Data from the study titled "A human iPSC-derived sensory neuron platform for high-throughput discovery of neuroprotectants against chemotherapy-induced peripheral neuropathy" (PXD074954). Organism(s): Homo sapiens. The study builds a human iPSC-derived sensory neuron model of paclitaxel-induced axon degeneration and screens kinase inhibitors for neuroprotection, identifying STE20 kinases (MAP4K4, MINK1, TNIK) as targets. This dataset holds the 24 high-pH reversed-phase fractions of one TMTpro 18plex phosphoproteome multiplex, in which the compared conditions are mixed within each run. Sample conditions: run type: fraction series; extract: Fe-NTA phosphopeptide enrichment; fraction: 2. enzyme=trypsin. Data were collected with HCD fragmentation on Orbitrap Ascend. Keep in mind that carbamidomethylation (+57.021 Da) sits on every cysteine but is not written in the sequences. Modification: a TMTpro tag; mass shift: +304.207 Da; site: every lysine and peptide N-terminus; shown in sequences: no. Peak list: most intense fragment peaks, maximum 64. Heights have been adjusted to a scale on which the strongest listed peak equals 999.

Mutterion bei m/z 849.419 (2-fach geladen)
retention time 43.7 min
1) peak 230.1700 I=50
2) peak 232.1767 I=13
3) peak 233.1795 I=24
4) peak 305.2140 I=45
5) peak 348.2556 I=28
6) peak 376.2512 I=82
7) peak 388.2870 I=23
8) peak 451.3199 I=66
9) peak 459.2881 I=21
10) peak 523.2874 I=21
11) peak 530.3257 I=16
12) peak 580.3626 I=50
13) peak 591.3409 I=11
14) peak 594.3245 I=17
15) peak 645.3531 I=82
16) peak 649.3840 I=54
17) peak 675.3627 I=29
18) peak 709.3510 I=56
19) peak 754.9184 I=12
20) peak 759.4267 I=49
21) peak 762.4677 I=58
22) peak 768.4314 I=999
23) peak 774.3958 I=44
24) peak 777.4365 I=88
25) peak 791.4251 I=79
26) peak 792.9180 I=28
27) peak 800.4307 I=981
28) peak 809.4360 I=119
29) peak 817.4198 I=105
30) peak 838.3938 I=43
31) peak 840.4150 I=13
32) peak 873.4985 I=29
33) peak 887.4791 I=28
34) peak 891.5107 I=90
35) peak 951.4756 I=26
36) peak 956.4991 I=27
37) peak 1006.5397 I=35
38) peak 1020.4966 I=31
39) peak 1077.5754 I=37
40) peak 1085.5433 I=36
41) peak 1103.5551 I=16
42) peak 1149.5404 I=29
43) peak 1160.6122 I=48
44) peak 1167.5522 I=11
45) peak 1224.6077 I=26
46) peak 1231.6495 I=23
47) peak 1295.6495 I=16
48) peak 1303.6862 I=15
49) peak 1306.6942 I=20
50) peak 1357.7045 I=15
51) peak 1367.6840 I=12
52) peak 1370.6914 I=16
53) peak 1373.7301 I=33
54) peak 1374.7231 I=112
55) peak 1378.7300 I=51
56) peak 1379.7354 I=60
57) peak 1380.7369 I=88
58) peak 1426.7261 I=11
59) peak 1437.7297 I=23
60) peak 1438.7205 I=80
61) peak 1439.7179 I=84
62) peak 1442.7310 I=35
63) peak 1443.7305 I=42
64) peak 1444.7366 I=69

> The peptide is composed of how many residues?
The peptide is 9 residues long.

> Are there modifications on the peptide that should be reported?
Yep: oxidation on M2 and phosphorylation on S7.

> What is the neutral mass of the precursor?
Take the m/z, subtract 1.00728, multiply what remains by 2, and you get 1696.823 Da.

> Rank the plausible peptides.
AM[Oxidation]ADELS[Phospho]EK (confidence 0.99)

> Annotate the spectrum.
intact tag (305.2140); a1 (348.2556); b1 (376.2512); y1 (451.3199); b2-CH4SO (459.2881); b2 (523.2874); b3-CH4SO (530.3257); y2 (580.3626); b3 (594.3245); b4-CH4SO (645.3531); y3-H3PO4 (649.3840); b4 (709.3510); y4-H3PO4 (762.4677); b5-CH4SO (774.3958); precursor-H3PO4^2+ (800.4307); precursor-CH4SO^2+ (817.4198); b5 (838.3938); precursor-H2O^2+ (840.4150); b6-CH4SO (887.4791); y5-H3PO4 (891.5107); b6 (951.4756); y6-H3PO4 (1006.5397); b7-H3PO4 (1020.4966); y7-H3PO4 (1077.5754); b8-H3PO4 (1149.5404); y8-H3PO4 (1224.6077)

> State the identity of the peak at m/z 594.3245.
You are looking at b3 at m/z 594.3245, which corresponds to the first 3 residues (AMA), charge 1+.